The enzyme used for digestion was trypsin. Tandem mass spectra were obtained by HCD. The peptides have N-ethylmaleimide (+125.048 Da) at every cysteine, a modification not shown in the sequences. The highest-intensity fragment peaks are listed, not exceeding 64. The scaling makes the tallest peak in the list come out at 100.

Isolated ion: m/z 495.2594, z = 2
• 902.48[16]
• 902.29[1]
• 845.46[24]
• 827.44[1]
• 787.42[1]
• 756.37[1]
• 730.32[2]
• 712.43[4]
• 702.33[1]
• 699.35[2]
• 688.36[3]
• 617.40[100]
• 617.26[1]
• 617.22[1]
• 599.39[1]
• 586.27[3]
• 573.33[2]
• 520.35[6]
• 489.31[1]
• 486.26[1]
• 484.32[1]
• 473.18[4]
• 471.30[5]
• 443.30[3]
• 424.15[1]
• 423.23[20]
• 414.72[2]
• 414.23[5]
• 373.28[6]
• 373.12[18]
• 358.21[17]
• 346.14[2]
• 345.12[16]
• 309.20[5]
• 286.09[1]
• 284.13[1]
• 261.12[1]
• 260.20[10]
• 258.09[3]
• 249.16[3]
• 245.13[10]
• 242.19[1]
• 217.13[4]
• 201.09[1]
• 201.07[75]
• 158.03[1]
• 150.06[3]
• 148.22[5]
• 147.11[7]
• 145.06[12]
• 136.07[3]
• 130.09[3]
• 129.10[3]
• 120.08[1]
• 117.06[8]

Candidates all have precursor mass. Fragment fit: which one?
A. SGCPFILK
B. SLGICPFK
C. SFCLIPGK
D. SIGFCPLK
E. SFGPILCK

Option A. Number of matched b and y ions: 12 for A, 2 for B, 2 for C, 4 for D and 2 for E.

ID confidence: 99%
Labelled peaks: a2 at 117.06 | Imm-F at 120.08 | y1-18 at 129.10 | y1-17 at 130.09 | b2 at 145.06 | y1 at 147.11 | internal PF-28 at 217.13 | y2-18 at 242.19 | internal PF at 245.13 | internal GC-28 at 258.09 | y2 at 260.20 | internal GC at 286.09 | y5^2+ at 309.20 | a3 at 345.12 | internal PFI at 358.21 | b3 at 373.12 | y3 at 373.28 | y6-17^2+ at 414.72 | y6^2+ at 423.23 | internal PFIL at 471.30 | internal CPF at 473.18 | precursor-18^2+ at 486.26 | y4 at 520.35 | internal CPFI at 586.27 | y5 at 617.40 | b6 at 730.32 | y6 at 845.46 | y7 at 902.48